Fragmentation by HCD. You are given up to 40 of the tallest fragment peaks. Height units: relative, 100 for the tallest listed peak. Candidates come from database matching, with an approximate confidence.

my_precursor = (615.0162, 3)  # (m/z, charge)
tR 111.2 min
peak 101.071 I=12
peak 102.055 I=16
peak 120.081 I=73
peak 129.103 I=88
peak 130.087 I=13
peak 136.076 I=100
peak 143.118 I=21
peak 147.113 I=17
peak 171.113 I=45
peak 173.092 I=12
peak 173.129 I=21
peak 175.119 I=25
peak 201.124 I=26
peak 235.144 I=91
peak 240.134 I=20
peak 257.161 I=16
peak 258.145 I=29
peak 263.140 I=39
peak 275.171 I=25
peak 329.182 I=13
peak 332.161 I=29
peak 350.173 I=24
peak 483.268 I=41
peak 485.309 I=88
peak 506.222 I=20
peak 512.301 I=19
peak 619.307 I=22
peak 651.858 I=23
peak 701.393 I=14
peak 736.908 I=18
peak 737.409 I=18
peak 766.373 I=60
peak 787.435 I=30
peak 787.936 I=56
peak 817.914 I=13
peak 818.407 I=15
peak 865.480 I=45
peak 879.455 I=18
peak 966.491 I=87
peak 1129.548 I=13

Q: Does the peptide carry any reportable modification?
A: No, there is none to report.

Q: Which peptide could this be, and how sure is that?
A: IGVTAVAFNKELDPIQK (prob. 0.99)

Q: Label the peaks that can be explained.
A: 101.07 (imm Q), 102.06 (imm E), 120.08 (imm F), 129.10 (y1-H2O+), 130.09 (y1-NH3+), 143.12 (a2+), 147.11 (y1+), 171.11 (b2+), 257.16 (y2-H2O+), 258.15 (y2-NH3+), 275.17 (y2+), 329.18 (int(GVTA)), 485.31 (y4+), 651.86 (y11++), 701.39 (y12++), 736.91 (y13++), 737.41 (y13++ iso1), 787.44 (y14++), 787.94 (y14++ iso1), 865.48 (y16++)

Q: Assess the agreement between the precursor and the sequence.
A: Calculated m/z 615.0156 implies an error of +0.9 ppm.

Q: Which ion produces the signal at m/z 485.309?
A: The ion observed at m/z 485.309 is y4+. It represents the last 4 residues (PIQK), charge 1+.

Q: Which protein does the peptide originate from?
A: ATP synthase peripheral stalk subunit F6, mitochondrial (ATP5PF, P18859), residues 25 to 41.